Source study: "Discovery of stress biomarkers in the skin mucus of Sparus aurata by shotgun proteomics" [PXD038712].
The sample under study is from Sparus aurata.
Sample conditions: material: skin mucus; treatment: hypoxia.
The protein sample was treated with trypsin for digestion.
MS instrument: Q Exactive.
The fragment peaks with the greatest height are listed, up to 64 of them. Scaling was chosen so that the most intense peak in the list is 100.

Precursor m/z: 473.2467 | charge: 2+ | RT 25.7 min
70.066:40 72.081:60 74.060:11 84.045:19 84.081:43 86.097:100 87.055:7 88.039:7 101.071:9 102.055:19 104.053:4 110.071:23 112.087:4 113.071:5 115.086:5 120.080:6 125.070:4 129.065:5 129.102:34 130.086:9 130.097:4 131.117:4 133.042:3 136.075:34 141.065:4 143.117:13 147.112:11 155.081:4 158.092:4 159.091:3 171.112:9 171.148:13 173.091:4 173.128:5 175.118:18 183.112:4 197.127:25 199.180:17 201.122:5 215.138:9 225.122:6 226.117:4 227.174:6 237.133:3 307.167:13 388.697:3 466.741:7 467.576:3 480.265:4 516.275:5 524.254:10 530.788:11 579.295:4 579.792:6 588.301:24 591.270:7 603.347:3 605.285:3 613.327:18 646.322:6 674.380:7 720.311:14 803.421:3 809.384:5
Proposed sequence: SPSVELEGK
Conf.: uncertain, 45%
Alternatives: none
Marked peaks:
70.066 40 Imm-P
72.081 60 Imm-V
74.060 11 ?
84.045 19 Imm-E-H2O
84.081 43 Imm-K-NH3
86.097 100 Imm-L/I
87.055 7 ?
88.039 7 ?
101.071 9 ?
102.055 19 Imm-E
104.053 4 ?
110.071 23 ?
112.087 4 ?
113.071 5 ?
115.086 5 ?
120.080 6 ?
125.070 4 ?
129.065 5 ?
129.102 34 y1-H2O
130.086 9 y1-NH3
130.097 4 ?
131.117 4 ?
133.042 3 ?
136.075 34 ?
141.065 4 ?
143.117 13 ?
147.112 11 y1
155.081 4 ?
158.092 4 ?
159.091 3 ?
171.112 9 ?
171.148 13 ?
173.091 4 ?
173.128 5 ?
175.118 18 ?
183.112 4 ?
197.127 25 ?
199.180 17 ?
201.122 5 ?
215.138 9 ?
225.122 6 ?
226.117 4 ?
227.174 6 ?
237.133 3 ?
307.167 13 ?
388.697 3 ?
466.741 7 ?
467.576 3 ?
480.265 4 ?
516.275 5 ?
524.254 10 ?
530.788 11 ?
579.295 4 ?
579.792 6 ?
588.301 24 ?
591.270 7 ?
603.347 3 ?
605.285 3 ?
613.327 18 b6
646.322 6 ?
674.380 7 y6
720.311 14 ?
803.421 3 ?
809.384 5 ?